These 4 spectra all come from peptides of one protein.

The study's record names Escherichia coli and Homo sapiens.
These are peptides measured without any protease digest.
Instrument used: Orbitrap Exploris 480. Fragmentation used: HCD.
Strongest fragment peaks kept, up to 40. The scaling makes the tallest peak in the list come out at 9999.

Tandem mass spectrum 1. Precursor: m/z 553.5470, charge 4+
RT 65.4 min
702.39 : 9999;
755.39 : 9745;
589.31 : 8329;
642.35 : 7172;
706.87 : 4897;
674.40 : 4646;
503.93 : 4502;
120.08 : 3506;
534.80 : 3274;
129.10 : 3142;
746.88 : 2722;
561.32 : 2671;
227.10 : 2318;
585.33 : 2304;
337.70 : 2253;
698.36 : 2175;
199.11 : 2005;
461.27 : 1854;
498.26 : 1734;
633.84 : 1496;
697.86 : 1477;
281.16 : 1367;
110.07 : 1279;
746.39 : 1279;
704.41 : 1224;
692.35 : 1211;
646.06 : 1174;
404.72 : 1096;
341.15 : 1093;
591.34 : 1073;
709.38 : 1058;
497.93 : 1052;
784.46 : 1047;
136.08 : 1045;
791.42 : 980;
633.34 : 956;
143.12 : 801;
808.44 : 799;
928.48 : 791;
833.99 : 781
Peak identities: 120.08 immonium F, 136.08 immonium Y, 199.11 internal PE-CO, 227.10 internal PE, 341.15 internal PEN, 404.72 y7++, 461.27 y8++, 503.93 y13+++, 534.80 y9++, 561.32 a5+, 585.33 y10++, 589.31 b5+, 633.34 y11-H2O++, 633.84 y11-NH3++, 642.35 y11++, 674.40 a6+, 692.35 y6-NH3+, 697.86 y12-H2O++, 698.36 y12-NH3++, 702.39 b6+, 706.87 y12++, 709.38 y6+, 746.39 y13-H2O++, 746.88 y13-NH3++, 755.39 y13++, 791.42 y7-NH3+, 808.44 y7+, 928.48 b8+
Peptide call: FRDGLLPENTFIVGYARSR (confidence 99%)

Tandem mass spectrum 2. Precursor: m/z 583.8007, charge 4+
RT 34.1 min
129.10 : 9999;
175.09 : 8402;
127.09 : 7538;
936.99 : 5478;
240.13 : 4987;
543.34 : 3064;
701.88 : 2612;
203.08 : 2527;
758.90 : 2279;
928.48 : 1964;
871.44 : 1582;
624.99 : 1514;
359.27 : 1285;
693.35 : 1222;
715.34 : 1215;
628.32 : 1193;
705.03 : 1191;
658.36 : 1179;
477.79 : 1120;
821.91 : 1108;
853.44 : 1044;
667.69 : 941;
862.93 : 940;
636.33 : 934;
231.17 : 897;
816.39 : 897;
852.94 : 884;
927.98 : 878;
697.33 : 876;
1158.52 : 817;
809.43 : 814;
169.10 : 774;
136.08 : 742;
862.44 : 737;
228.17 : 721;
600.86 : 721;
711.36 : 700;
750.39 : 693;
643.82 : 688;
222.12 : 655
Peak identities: 169.10 internal PA, 175.09 a2+, 203.08 b2+, 228.17 internal KV, 231.17 y2+, 359.27 y3+, 543.34 y9++, 600.86 y10++, 624.99 y17+++, 628.32 b6+, 658.36 y11++, 667.69 y18+++, 697.33 b7-H2O+, 701.88 y12++, 715.34 b7+, 750.39 y13-NH3++, 758.90 y13++, 809.43 y14++, 816.39 b8+, 852.94 y15++, 853.44 y15++ iso1, 927.98 y17-H2O++, 928.48 y17-NH3++, 936.99 y17++
Peptide call: AMEKPASTNSDDVRDEKVKVL (confidence 99%)

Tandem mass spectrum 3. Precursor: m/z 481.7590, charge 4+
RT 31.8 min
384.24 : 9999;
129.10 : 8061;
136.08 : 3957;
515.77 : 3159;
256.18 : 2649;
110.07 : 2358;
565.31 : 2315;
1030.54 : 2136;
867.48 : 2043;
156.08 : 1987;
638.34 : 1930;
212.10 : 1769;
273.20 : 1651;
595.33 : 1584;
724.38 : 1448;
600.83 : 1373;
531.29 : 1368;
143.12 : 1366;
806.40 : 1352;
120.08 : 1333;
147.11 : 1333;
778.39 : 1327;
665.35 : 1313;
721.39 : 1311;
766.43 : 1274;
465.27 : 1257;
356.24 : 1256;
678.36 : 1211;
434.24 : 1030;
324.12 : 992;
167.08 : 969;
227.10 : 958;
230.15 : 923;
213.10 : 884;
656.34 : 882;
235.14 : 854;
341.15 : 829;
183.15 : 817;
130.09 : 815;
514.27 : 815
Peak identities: 120.08 b2-NH3++, 129.10 y1-H2O+, 130.09 y1-NH3+, 136.08 immonium Y, 147.11 y1+, 212.10 internal PN, 230.15 internal TK, 256.18 b2+, 341.15 internal PNE, 356.24 a3+, 384.24 b3+, 434.24 y7++, 514.27 y13+++, 515.77 y8++, 565.31 y9++, 595.33 b5+, 600.83 y10++, 638.34 y5+, 656.34 y11-H2O++, 665.35 y11++, 724.38 b6+, 766.43 y6+, 778.39 b7-NH3+, 867.48 y7+, 1030.54 y8+
Peptide call: RVQPNEAVYTKMMTKK (confidence 99%)

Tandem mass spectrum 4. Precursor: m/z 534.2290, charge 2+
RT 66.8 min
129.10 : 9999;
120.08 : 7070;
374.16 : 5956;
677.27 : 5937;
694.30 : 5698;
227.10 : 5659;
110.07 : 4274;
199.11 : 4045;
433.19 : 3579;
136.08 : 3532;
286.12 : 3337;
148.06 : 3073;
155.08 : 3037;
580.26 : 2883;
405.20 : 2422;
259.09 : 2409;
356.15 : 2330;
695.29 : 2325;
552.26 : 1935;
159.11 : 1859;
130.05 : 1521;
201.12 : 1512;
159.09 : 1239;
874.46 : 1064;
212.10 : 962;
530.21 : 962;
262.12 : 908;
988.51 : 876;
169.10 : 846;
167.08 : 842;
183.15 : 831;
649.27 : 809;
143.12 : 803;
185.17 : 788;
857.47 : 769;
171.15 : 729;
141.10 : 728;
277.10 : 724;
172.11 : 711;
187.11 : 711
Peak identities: 120.08 immonium F, 130.05 y1-H2O+, 148.06 y1+, 155.08 b2+, 199.11 internal PE-CO, 212.10 internal NP, 227.10 internal PE, 259.09 y2-H2O+, 262.12 internal FN, 277.10 y2+, 286.12 b3+, 356.15 y3-H2O+, 374.16 y3+, 405.20 a4+, 433.19 b4+, 552.26 a5+, 580.26 b5+, 677.27 b6-NH3+, 694.30 b6+
Peptide call: PGMFFNPEE (confidence 99%)

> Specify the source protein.
Glucose-6-phosphate 1-dehydrogenase (G6PD, P11413, Homo sapiens).

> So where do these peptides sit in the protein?
FRDGLLPENTFIVGYARSR (56-74), AMEKPASTNSDDVRDEKVKVL (272-292), RVQPNEAVYTKMMTKK (393-408), PGMFFNPEE (409-417).

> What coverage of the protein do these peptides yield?
The protein has 515 residues and they cover 65 of them (13%).